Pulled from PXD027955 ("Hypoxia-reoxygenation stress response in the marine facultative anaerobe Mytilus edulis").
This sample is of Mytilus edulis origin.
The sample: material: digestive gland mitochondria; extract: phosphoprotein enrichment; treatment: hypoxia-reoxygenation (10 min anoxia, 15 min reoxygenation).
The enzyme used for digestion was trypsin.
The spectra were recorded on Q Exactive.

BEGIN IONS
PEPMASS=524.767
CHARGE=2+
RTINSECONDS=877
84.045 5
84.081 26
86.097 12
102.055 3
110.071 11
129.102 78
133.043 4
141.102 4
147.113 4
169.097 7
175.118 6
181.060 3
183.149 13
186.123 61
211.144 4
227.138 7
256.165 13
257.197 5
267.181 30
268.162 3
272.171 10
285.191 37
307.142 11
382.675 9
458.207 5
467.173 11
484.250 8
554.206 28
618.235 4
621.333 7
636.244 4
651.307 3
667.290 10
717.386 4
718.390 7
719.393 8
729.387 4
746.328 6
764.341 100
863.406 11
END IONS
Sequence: GKVPLSC[Carbamidomethyl]C[Carbamidomethyl]K
Confidence: 99%
Mods: carbamidomethylation on C7 and carbamidomethylation on C8; Molecular formula: C43H77N13O13S2; Calculated monoisotopic mass: 1047.5205 Da; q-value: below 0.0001; Protein match: Tetraspanin (MEDL_24028, A0A8S3RYR7)
Ions assigned:
m/z 147.113: y1
m/z 307.142: y2
m/z 467.173: y3
m/z 554.206: y4
m/z 667.290: y5
m/z 764.341: y6
m/z 382.675: y6²⁺
m/z 863.406: y7
m/z 186.123: b2
m/z 285.191: b3
m/z 129.102: y1-H2O
m/z 746.328: y6-H2O
m/z 169.097: b2-NH3
m/z 267.181: b3-H2O
m/z 268.162: b3-NH3
m/z 257.197: a3
m/z 183.149: int(PL-CO)
m/z 211.144: int(PL)
m/z 458.207: int(PLSC[Carbamidomethyl])
m/z 618.235: int(PLSC[Carbamidomethyl]C[Carbamidomethyl])
m/z 84.081: imm. K-NH3
m/z 86.097: imm. L/I
m/z 133.043: imm. C(cam)